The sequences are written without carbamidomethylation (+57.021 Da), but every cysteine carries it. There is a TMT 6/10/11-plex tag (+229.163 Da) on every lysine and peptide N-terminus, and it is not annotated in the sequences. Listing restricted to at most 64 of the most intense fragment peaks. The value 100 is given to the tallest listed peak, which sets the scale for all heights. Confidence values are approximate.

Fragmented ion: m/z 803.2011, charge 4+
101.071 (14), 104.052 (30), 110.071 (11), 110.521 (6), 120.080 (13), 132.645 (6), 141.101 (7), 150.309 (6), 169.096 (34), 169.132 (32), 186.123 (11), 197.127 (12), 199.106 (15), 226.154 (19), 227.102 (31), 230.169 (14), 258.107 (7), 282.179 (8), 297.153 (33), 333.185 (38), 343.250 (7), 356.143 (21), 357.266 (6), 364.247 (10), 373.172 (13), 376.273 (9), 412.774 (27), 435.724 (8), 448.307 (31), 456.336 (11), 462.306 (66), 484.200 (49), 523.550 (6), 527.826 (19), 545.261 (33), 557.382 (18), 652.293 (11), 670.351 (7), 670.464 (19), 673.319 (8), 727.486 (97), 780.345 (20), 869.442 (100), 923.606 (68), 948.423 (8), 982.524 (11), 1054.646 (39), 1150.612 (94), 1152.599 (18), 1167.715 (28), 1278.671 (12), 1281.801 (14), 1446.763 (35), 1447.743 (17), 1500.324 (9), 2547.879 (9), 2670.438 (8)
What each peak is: {"y3": 333.19, "y5": 545.26, "y6": 673.32, "y8": 869.44, "y9": 982.52, "y11": 1150.61, "y12": 1278.67, "y14": 1446.76, "b1": 343.25, "b2": 456.34, "b3": 557.38, "b4": 670.46, "b5": 727.49, "b7": 923.61, "b8": 1054.65, "internal PA-CO": 141.10, "internal PA": 169.10, "internal PV-CO": 169.13, "internal PV": 197.13, "internal PE-CO": 199.11, "internal PE": 227.10, "internal EQ": 258.11, "internal PAL": 282.18, "internal QPA": 297.15, "internal PEE": 356.14, "internal PEEQ": 484.20, "internal PEEQPA": 652.29, "Q immonium": 101.07, "M immonium": 104.05, "tag ion": 230.17}
Proposed peptide: IITLGPVMLIPEEQPAQPALPVQPDGTR
Assignment confidence: 99%
Modifications: only the fixed ones
Chemical formula: C142[13C]4H242N35[15N]O42S
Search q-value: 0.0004
Protein's organism: Gallus gallus

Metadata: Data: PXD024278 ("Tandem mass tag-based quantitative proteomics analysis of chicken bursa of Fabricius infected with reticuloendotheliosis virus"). Source organism: Gallus gallus. Recorded for this sample: strain: specific-pathogen-free chicken; material: bursa of Fabricius; fraction: 5. Digestion enzyme: trypsin. Spectra were recorded on Q Exactive Plus using HCD fragmentation.